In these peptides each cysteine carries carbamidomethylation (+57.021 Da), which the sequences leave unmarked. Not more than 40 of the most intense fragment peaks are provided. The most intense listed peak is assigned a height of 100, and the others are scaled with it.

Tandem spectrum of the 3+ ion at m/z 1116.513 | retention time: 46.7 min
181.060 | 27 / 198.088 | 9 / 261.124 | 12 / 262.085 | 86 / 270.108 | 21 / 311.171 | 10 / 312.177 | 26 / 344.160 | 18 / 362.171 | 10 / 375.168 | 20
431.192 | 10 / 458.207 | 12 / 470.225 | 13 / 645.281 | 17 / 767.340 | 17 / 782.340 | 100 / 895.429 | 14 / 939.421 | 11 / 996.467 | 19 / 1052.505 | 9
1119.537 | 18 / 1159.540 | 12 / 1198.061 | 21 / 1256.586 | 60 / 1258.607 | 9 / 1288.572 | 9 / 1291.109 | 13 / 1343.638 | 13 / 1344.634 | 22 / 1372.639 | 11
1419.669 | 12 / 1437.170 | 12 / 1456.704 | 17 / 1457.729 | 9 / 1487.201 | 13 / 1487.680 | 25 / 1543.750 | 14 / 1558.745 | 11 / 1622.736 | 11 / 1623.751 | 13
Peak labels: 312.177 = y2+ +RH | 782.340 = y6+ | 895.429 = y7+ +I | 996.467 = y8+ +T | 1159.540 = y9+ +Y | 1256.586 = y10+ +P | 1343.638 = y11+ +S | 1456.704 = y12+ +I | 1198.061 = y21++ | 1291.109 = y22++ +W | 1372.639 = y23++ +Y | 1487.201 = y25++ +TQ | 1543.750 = y26++ +I | 262.085 = b2+ +NM[+15.9949] | 375.168 = b3+ +I | 767.340 = b6+ +TQY | 1622.736 = b13+ | 198.088 = b2-CH4SO+ | 311.171 = b3-CH4SO+ | 458.207 = b4-H2O+ | 261.124 = internal PY | 270.108 = internal PGD | 344.160 = internal PYT-H2O | 362.171 = internal PYT | 470.225 = internal PGDIS | 1623.751 = b13+ M+1
Shortlist:
1) NM[+15.9949]ITQYWPDRETAPGDISPYTIPEEDRH: 99%
Theoretical neutral mass: 3346.5201 Da | Cleavages seen: 14 of 27 | Source protein: Importin-7 (IPO7, O95373) | Location: 62-89 | Organism: Homo sapiens | Observed mass: 3346.517 Da | Residues the ladder does not order: N1-M2, T4-Q5, P8-A13, P14-D16, P23-D26, R27-H28

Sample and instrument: Derived from Homo sapiens. Sample conditions: clinical group: histologically normal; time: fetal; material: heart; extract: basic reversed-phase peptide fractionation; method: basic reversed-phase fractionation, LTQ Orbitrap Elite; fraction: 02. The spectra were recorded with HCD fragmentation.